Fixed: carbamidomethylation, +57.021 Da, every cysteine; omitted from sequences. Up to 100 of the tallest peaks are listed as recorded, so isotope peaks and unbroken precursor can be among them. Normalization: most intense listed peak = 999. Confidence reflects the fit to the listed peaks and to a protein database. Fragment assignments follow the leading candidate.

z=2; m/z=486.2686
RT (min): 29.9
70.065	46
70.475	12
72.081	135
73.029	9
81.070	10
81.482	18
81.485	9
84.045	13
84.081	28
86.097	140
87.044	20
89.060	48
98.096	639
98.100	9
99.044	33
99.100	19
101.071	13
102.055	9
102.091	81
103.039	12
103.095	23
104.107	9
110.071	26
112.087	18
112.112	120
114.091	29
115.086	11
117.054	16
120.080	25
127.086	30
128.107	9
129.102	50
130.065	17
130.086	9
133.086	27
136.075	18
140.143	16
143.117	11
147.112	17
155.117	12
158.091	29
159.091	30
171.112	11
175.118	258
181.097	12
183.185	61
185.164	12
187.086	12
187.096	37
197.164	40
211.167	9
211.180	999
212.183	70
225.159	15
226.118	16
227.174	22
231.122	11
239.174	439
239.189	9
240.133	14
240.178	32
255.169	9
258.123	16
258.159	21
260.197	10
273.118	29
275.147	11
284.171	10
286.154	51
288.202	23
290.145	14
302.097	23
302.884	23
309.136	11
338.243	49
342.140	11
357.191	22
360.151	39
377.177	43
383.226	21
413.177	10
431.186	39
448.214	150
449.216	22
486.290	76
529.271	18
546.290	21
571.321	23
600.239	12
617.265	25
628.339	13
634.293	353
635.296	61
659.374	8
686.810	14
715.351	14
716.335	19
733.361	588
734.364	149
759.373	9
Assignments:
72.081,immonium V
86.097,immonium L/I
112.087,immonium R-NH3
112.112,a1
158.091,y1-NH3
159.091,immonium W
175.118,y1
211.180,a2
212.183,a2+i
239.174,b2
240.178,b2+i
258.123,int WA
258.159,int VW-CO
273.118,y2-NH3
286.154,int VW
290.145,y2
309.136,y5-NH3^2
338.243,b3
357.191,int VWA
360.151,y3-NH3
377.177,y3
431.186,y4-NH3
448.214,y4
449.216,y4+i
617.265,y5-NH3
634.293,y5
635.296,y5+i
715.351,y6-H2O
716.335,y6-NH3
733.361,y6
734.364,y6+i
Hits:
  [Delta:H(2)C(2)]-LVVWASDR | high, 85%
Mass error: -1.0 ppm
Share of listed intensity explained: 66%
Cleavages seen: 6 of 7
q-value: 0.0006
Protein: Methylcrotonoyl-CoA carboxylase subunit alpha, mitochondrial (Mccc1, Q99MR8)
Location: 433-440
Observed mass: 970.523 Da
Residues the ladder does not order: L1-V2

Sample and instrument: Sample organism: Mus musculus. Recorded for this sample: genotype: wild type; treatment: anti-MCCA antibody pull-down. Proteins were subjected to digestion with trypsin. Instrument: Q Exactive, HCD.